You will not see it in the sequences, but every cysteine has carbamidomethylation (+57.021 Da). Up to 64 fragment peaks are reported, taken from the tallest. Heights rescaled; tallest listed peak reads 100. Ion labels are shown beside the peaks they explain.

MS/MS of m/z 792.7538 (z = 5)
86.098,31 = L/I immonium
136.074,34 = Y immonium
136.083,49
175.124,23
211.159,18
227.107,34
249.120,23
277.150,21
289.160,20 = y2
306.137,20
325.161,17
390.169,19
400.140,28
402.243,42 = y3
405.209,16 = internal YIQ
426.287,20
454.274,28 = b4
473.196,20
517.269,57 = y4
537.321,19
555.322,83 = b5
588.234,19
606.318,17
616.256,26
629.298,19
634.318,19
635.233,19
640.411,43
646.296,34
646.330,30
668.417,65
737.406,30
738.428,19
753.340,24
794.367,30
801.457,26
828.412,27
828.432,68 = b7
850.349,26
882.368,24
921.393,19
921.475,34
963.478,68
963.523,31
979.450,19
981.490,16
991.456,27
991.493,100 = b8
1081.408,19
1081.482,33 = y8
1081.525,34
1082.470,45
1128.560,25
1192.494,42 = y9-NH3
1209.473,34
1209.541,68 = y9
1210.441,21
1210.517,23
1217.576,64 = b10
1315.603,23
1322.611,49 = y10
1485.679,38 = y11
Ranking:
- RSPLTICYPEYTGSNTYEEAAAYIQCQFEDLNR (fairly confident, 90%)
Modifications: only the fixed ones
Molecular formula: C172H255N45O59S2
Calculated mass: 3958.7778 Da
Error: -11.4 ppm
Source protein: Guanine nucleotide-binding protein G(i) subunit alpha-3 (GNAI3, P08754)
Organism: Homo sapiens

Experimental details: The analysed material came from Homo sapiens. Sample conditions: strain: 201B7 induced pluripotent stem cell line (passage 32); material: cell lysate tryptic digest. Cleavage enzyme: trypsin. Source instrument: TripleTOF 5600.